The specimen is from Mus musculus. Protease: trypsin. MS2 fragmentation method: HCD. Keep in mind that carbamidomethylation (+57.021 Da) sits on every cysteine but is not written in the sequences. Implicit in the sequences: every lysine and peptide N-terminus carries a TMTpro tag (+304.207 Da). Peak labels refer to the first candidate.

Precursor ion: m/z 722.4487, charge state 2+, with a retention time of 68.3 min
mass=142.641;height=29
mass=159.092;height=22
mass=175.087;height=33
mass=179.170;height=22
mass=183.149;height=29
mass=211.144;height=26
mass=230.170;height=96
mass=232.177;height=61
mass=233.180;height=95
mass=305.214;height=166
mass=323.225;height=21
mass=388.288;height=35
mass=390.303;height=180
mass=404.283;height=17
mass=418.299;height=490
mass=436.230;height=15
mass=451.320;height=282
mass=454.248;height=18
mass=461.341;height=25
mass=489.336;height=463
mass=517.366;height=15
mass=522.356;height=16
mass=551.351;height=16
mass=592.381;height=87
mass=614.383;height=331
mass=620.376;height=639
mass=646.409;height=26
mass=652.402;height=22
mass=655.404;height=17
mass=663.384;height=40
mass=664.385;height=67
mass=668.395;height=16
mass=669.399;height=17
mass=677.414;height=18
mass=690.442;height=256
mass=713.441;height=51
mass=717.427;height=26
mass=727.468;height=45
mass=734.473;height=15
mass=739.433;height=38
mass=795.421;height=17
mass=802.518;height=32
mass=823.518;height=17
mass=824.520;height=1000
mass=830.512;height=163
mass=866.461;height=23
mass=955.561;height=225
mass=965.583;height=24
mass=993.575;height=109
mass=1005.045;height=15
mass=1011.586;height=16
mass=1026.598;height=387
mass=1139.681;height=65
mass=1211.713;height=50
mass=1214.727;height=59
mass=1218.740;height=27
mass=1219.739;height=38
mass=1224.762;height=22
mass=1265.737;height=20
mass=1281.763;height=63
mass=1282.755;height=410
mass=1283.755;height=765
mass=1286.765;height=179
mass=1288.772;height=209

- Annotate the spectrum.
  y1 +K 451.320; y2 +Y 614.383; y3 +I 727.468; y4 +P 824.520; y5 +M 955.561; y6 +A 1026.598; b1 +I 418.299; b2 +A 489.336; b3 +M 620.376; b4 +P 717.427; b5 +I 830.512; b6 +Y 993.575; a1 390.303; a2 461.341; a3 592.381; a5 802.518; a6 965.583; p-H2O++ 713.441; PI-CO internal 183.149; PI internal 211.144; whole tag 305.214

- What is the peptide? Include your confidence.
  #1 IAMPIYK (confidence 99%)

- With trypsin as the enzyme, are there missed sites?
  Count: 0.

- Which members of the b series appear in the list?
  b1, b2, b3, b4, b5 and b6.

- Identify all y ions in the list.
  y1, y2, y3, y4, y5 and y6.

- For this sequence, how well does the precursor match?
  From the calculated m/z, 722.4481, an error of +0.8 ppm follows.